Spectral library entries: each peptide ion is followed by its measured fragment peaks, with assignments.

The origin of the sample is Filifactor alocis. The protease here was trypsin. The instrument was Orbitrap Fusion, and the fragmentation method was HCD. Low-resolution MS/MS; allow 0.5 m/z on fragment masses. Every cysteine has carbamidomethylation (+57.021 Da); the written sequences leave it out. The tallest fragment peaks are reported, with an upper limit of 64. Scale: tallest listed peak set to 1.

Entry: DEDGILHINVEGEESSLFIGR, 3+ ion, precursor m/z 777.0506
159.02 = 0.33; 171.21 = 0.24; 181.09 = 0.23; 185.04 = 0.17; 187.11 = 0.40
199.14 = 0.37; 216.96 = 0.50 (a2); 227.20 = 0.24; 232.08 = 0.23 (y2); 284.23 = 0.16
300.17 = 0.60; 316.21 = 0.22; 345.24 = 0.35 (y3); 369.28 = 0.19; 395.23 = 0.21
413.27 = 0.32; 492.32 = 1.00 (y4); 544.24 = 0.18; 605.41 = 0.43 (y5); 674.01 = 0.29
692.37 = 0.58 (y6); 693.39 = 0.18 (y6 M+1); 706.58 = 0.17; 711.61 = 0.33 (b13++); 719.85 = 0.22
720.76 = 0.17; 725.25 = 0.20; 726.93 = 0.23; 743.51 = 0.16; 763.34 = 0.43
764.39 = 0.17; 779.29 = 0.68 (y7); 780.37 = 0.55; 796.39 = 0.35; 803.18 = 0.19
843.90 = 0.18 (y15++); 855.96 = 0.18; 862.29 = 0.18; 892.32 = 0.21; 894.40 = 0.50
908.52 = 0.37 (y8); 909.45 = 0.22 (y8 M+1); 962.77 = 0.24; 963.70 = 0.20; 985.99 = 0.22 (y18++)
993.37 = 0.62 (b18++); 994.26 = 0.21; 1007.36 = 0.42 (b9); 1008.26 = 0.25 (b9 M+1); 1028.04 = 0.37
1029.41 = 0.16; 1043.41 = 0.38 (y19++); 1077.66 = 0.16; 1094.47 = 0.64 (y10); 1095.51 = 0.32 (y10 M+1)
1106.46 = 0.34 (b10); 1140.46 = 0.53; 1141.46 = 0.48; 1223.37 = 0.32; 1235.40 = 0.32
1253.54 = 0.32; 1287.52 = 0.16; 1436.56 = 0.16 (y13); 1438.98 = 0.16
Confidence: almost certain

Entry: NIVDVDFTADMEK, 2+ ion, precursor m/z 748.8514
147.21 = 0.12 (y1); 155.03 = 0.10; 183.11 = 0.14; 185.15 = 0.20; 187.02 = 0.17
200.00 = 1.00 (a2); 215.00 = 0.11; 227.42 = 0.21; 228.09 = 0.49 (b2); 268.18 = 0.07
276.21 = 0.07 (y2); 283.23 = 0.08; 327.05 = 0.17 (b3); 330.03 = 0.08; 372.08 = 0.10
376.09 = 0.07; 384.17 = 0.07; 441.12 = 0.07; 488.78 = 0.07; 508.99 = 0.11
522.10 = 0.07 (y4); 552.51 = 0.07; 567.70 = 0.07; 580.22 = 0.07; 593.16 = 0.10 (y5)
632.20 = 0.08; 650.17 = 0.07; 675.28 = 0.07; 694.24 = 0.17 (y6); 696.68 = 0.09
716.51 = 0.10; 733.17 = 0.09; 758.34 = 0.07; 764.34 = 0.09; 781.57 = 0.07
788.55 = 0.07; 797.72 = 0.07; 815.30 = 0.13; 818.30 = 0.09; 819.90 = 0.07
822.41 = 0.07; 841.34 = 0.23 (y7); 842.27 = 0.11 (y7 M+1); 864.26 = 0.12; 879.37 = 0.09
956.37 = 0.33 (y8); 957.36 = 0.13 (y8 M+1); 969.21 = 0.07; 976.92 = 0.07; 996.96 = 0.10
1005.27 = 0.07; 1008.81 = 0.10; 1014.67 = 0.09; 1046.24 = 0.10; 1051.79 = 0.10
1055.43 = 0.24 (y9); 1056.42 = 0.07 (y9 M+1); 1085.08 = 0.08; 1114.30 = 0.10; 1170.26 = 0.45 (y10)
1171.47 = 0.37; 1252.56 = 0.08 (y11-NH3); 1269.43 = 0.77 (y11); 1270.47 = 0.30 (y11 M+1)
Confidence: almost certain

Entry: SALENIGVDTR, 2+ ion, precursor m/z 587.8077
147.10 = 0.07; 159.08 = 0.24 (b2); 173.03 = 0.14; 185.02 = 0.10; 187.01 = 0.08
201.06 = 0.07; 214.94 = 0.09; 217.00 = 0.07; 227.18 = 0.08; 243.15 = 0.13
244.06 = 0.09; 258.07 = 0.06 (y2-H2O); 259.42 = 0.06; 266.00 = 0.06; 272.10 = 0.23 (b3)
276.03 = 0.48 (y2); 342.11 = 0.06; 356.02 = 0.09; 357.21 = 0.16; 373.30 = 0.06
384.05 = 0.06; 386.63 = 0.07; 391.07 = 0.18 (y3); 398.96 = 0.06; 427.02 = 0.10
442.61 = 0.07; 449.82 = 0.08; 470.40 = 0.06; 484.87 = 0.07; 490.28 = 0.08 (y4)
491.61 = 0.06; 497.27 = 0.05 (b5-H2O); 499.42 = 0.06; 515.33 = 0.07 (b5); 516.40 = 0.06
524.11 = 0.08; 527.33 = 0.06; 530.02 = 0.11; 547.25 = 1.00 (y5); 548.28 = 0.27 (y5 M+1)
557.23 = 0.08; 573.09 = 0.09; 581.66 = 0.05; 594.59 = 0.06; 628.24 = 0.06 (b6)
660.31 = 0.37 (y6); 661.17 = 0.06 (y6 M+1); 716.72 = 0.11; 724.80 = 0.06; 747.18 = 0.06
772.54 = 0.07; 774.29 = 0.60 (y7); 775.30 = 0.27 (y7 M+1); 780.43 = 0.13; 781.53 = 0.07
818.42 = 0.11; 885.29 = 0.10 (y8-H2O); 886.40 = 0.13 (y8-NH3); 887.26 = 0.06 (y8-NH3 M+1); 903.42 = 0.64 (y8)
904.42 = 0.24 (y8 M+1); 916.36 = 0.06; 1016.41 = 0.11 (y9); 1017.49 = 0.10
Confidence: almost certain

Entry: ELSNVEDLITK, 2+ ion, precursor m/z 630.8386
147.06 = 0.11 (y1); 185.77 = 0.06; 197.11 = 0.22; 202.07 = 0.20; 215.01 = 0.79 (a2)
216.07 = 0.08; 225.07 = 0.15 (b2-H2O); 243.07 = 0.19 (b2); 248.07 = 0.33 (y2); 301.15 = 0.06
312.16 = 0.16 (b3-H2O); 343.13 = 0.06 (y3-H2O); 361.21 = 0.12 (y3); 363.08 = 0.06; 408.06 = 0.08
409.13 = 0.08 (y7++); 426.23 = 0.10 (b4-H2O); 427.21 = 0.09; 431.16 = 0.10; 449.87 = 0.06
474.42 = 0.08 (y4); 480.25 = 0.08; 497.23 = 0.07; 501.56 = 0.07; 521.33 = 0.09
525.18 = 0.26 (b5-H2O); 526.24 = 0.11; 543.22 = 0.08 (b5); 544.37 = 0.07; 557.39 = 0.06
566.07 = 0.08; 571.15 = 0.08; 572.42 = 0.06; 588.52 = 0.08; 589.39 = 0.36 (y5)
590.34 = 0.06 (y5 M+1); 599.74 = 0.07; 604.70 = 0.08; 608.21 = 0.11; 609.02 = 0.06
612.87 = 0.07; 617.07 = 0.05; 656.83 = 0.08; 658.29 = 0.07; 667.42 = 0.06
670.90 = 0.07; 685.99 = 0.06; 687.14 = 0.07; 700.13 = 0.12; 718.40 = 1.00 (y6)
719.39 = 0.28 (y6 M+1); 724.39 = 0.06; 734.63 = 0.07; 751.88 = 0.08; 759.64 = 0.05
771.25 = 0.06; 817.40 = 0.54 (y7); 818.42 = 0.11 (y7 M+1); 827.53 = 0.10; 931.44 = 0.29 (y8)
932.54 = 0.11 (y8 M+1); 1001.45 = 0.06 (y9-NH3); 1018.36 = 0.68 (y9); 1019.41 = 0.29 (y9 M+1)
Confidence: almost certain